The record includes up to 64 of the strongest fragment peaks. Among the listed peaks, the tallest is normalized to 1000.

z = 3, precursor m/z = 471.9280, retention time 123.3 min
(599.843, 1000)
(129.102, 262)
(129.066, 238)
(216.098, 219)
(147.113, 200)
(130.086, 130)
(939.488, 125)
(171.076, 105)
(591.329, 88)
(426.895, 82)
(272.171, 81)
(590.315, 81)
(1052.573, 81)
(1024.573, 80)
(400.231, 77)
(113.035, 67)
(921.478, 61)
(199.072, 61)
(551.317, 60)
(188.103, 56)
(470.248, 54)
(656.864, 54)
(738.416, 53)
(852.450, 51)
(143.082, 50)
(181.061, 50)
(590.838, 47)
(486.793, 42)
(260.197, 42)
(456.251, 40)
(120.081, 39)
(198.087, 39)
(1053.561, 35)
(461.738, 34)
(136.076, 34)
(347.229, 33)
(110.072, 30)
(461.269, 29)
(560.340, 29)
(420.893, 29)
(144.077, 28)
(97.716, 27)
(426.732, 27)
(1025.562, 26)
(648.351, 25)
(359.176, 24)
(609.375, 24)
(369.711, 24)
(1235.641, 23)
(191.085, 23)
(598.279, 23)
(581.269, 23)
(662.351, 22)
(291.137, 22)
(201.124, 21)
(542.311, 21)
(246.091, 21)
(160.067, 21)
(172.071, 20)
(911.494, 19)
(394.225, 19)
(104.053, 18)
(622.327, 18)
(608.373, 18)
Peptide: TNPERLIENSIK (99%)
PTMs: none
Chemical formula: C60H104N18O21
Precursor error: -0.1 ppm
Share of listed intensity explained: 60%
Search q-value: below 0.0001
Residues the ladder does not order: R5-I7
Ions assigned:
(599.843, 1000) [y(10)^2+]
(129.102, 262) [y(1)-H2O]
(129.066, 238) [?]
(216.098, 219) [b(2)]
(147.113, 200) [y(1)]
(130.086, 130) [y(1)-NH3]
(939.488, 125) [?]
(171.076, 105) [?]
(591.329, 88) [y(10)-NH3^2+]
(426.895, 82) [?]
(272.171, 81) [?]
(590.315, 81) [y(5)]
(1052.573, 81) [?]
(1024.573, 80) [?]
(400.231, 77) [y(7)-NH3^2+]
(113.035, 67) [?]
(921.478, 61) [?]
(199.072, 61) [b(2)-NH3]
(551.317, 60) [y(9)^2+]
(188.103, 56) [a(2)]
(470.248, 54) [?]
(656.864, 54) [y(11)^2+]
(738.416, 53) [int PERLIE]
(852.450, 51) [?]
(143.082, 50) [?]
(181.061, 50) [?]
(590.838, 47) [y(10)-H2O^2+]
(486.793, 42) [y(8)^2+]
(260.197, 42) [y(2)]
(456.251, 40) [?]
(120.081, 39) [?]
(198.087, 39) [b(2)-H2O]
(1053.561, 35) [?]
(461.738, 34) [?]
(136.076, 34) [?]
(347.229, 33) [y(3)]
(110.072, 30) [?]
(461.269, 29) [y(4)]
(560.340, 29) [?]
(420.893, 29) [?]
(144.077, 28) [?]
(97.716, 27) [?]
(426.732, 27) [?]
(1025.562, 26) [?]
(648.351, 25) [y(11)-NH3^2+]
(359.176, 24) [?]
(609.375, 24) [int PERLI]
(369.711, 24) [?]
(1235.641, 23) [?]
(191.085, 23) [?]
(598.279, 23) [?]
(581.269, 23) [b(5)-NH3]
(662.351, 22) [?]
(291.137, 22) [b(5)-NH3^2+]
(201.124, 21) [int SI]
(542.311, 21) [y(9)-H2O^2+]
(246.091, 21) [?]
(160.067, 21) [?]
(172.071, 20) [?]
(911.494, 19) [?]
(394.225, 19) [?]
(104.053, 18) [?]
(622.327, 18) [?]
(608.373, 18) [?]

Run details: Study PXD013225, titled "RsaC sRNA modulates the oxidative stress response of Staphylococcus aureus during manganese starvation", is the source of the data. The sample was prepared from Staphylococcus aureus. The study examines how the atypical small RNA RsaC of Staphylococcus aureus controls the oxidative stress response, manganese import and nutritional immunity. Label-free proteomics compared cytoplasmic proteins of tested strains grown for 6 h in BHI or in manganese-depleted (chelex-treated) BHI with or without added MnCl2. Sample details: material: cytoplasmic proteins; method: label-free nanoLC-MS/MS. Proteins were subjected to digestion with trypsin.